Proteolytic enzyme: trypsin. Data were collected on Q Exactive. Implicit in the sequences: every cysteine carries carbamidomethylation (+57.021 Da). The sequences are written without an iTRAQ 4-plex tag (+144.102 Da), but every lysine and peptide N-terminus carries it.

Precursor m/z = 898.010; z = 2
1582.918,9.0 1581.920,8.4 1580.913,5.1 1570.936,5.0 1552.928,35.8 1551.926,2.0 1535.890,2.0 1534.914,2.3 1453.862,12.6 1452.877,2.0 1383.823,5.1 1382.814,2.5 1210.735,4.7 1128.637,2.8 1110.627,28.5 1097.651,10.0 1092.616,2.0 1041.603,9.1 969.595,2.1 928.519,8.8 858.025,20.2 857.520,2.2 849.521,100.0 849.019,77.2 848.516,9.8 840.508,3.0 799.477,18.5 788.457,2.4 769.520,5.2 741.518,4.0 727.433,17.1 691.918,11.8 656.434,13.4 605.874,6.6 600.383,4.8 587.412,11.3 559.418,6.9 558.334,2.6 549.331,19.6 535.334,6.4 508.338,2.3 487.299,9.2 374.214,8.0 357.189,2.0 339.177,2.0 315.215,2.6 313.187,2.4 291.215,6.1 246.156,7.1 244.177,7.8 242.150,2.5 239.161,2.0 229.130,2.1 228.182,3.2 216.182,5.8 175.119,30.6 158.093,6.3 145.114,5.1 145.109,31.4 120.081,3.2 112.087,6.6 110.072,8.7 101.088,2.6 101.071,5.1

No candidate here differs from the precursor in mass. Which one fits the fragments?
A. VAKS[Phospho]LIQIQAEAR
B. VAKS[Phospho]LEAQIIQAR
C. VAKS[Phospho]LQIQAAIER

B = VAKS[Phospho]LEAQIIQAR. Totals of matched b and y ions: 7 for A, 11 for B and 6 for C.

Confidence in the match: confident, 99%
Fragment assignments:
- imm(Q), 101.071
- imm(R-NH3), 112.087
- intact tag, 145.109
- y1-NH3, 158.093
- y1, 175.119
- a1, 216.182
- y2-NH3, 229.130
- internal-QI, 242.150
- b1, 244.177
- y2, 246.156
- internal-AQI, 313.187
- b2, 315.215
- y3-NH3, 357.189
- y3, 374.214
- y4, 487.299
- b8-H3PO4++, 549.331
- a3, 559.418
- b3, 587.412
- y5, 600.383
- b9-H3PO4++, 605.874
- b4-H3PO4, 656.434
- y11-H3PO4++, 691.918
- y12-H3PO4++, 727.433
- b5-H3PO4, 769.520
- y7, 799.477
- prec-H3PO4++, 849.019
- prec-H3PO4++ isotope, 849.521
- y8, 928.519
- b7-H3PO4, 969.595
- y9, 1041.603
- b8-H3PO4, 1097.651
- y10-H3PO4, 1110.627
- b9-H3PO4, 1210.735
- y11-H3PO4, 1382.814
- y12-H3PO4, 1453.862